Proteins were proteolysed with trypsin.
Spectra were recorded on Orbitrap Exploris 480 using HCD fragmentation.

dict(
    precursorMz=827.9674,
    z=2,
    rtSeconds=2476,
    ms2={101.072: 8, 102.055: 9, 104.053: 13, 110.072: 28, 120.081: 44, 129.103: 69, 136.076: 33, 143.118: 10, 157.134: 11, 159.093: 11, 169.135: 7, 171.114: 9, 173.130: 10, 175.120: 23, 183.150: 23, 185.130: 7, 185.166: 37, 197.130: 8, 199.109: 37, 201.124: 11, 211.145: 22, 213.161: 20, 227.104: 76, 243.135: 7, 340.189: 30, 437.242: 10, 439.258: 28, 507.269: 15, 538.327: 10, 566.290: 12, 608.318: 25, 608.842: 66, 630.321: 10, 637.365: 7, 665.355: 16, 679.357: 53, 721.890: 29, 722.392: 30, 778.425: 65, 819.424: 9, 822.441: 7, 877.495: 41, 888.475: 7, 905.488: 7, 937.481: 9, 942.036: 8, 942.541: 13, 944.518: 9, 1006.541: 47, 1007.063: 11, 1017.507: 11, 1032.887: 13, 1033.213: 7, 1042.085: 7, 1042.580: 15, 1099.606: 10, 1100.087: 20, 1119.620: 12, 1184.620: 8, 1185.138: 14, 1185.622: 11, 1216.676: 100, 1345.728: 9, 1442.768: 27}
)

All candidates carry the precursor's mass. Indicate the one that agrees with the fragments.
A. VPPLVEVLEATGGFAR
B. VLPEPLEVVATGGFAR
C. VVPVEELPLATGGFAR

Pick B, VLPEPLEVVATGGFAR.

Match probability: 0.99
Ions assigned: 1216.676 y12, 227.104 PE internal, 608.842 y12²⁺, 679.357 y7, 1006.541 y10, 120.081 F immonium, 185.166 a2, 199.109 PE-CO internal, 340.189 LPE internal, 722.392 y14²⁺ 13C, 721.890 y14²⁺, 439.258 b4, 1442.768 y14, 608.318 y6, 175.120 y1, 183.150 LP-CO internal, 211.145 LP internal, 213.161 b2, 665.355 PEPLEV internal, 507.269 y5, 1119.620 y11, 538.327 PLEVV internal, 143.118 VA-CO internal, 437.242 LPEP internal, 102.055 E immonium, 171.114 VA internal, 1345.728 y13, 243.135 LE internal